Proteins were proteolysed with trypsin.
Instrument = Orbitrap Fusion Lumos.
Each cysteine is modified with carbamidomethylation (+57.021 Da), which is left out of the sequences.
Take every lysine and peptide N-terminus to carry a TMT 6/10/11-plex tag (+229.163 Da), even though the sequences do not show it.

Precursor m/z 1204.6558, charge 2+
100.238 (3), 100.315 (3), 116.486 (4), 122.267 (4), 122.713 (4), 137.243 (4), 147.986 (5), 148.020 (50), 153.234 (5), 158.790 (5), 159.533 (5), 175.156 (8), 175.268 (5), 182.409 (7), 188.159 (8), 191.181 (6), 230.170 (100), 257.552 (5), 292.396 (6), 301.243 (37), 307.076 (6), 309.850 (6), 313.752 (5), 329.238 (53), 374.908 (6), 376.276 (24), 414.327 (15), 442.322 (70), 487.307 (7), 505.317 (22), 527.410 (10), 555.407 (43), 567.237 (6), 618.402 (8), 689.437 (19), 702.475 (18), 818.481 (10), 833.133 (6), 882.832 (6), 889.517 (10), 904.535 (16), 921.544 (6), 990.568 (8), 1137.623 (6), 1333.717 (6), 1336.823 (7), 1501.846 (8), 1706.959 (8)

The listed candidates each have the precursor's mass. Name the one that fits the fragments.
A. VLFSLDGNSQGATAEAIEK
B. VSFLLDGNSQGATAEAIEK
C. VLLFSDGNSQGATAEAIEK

C, sequence VLLFSDGNSQGATAEAIEK. Ion matches (b and y): 11 for A, 10 for B and 13 for C.

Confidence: 99%
Fragment assignments: y1+ +K = 376.276, y2+ +E = 505.317, y3+ +I = 618.402, y4+ +A = 689.437, y5+ +E = 818.481, y6+ +A = 889.517, y7+ +T = 990.568, y11+ = 1333.717, b1+ +V = 329.238, b2+ +L = 442.322, b3+ +L = 555.407, b4+ +F = 702.475, b6+ +SD = 904.535, y2-H2O+ = 487.307, a1+ = 301.243, a2+ = 414.327, a3+ = 527.410, tag ion = 230.170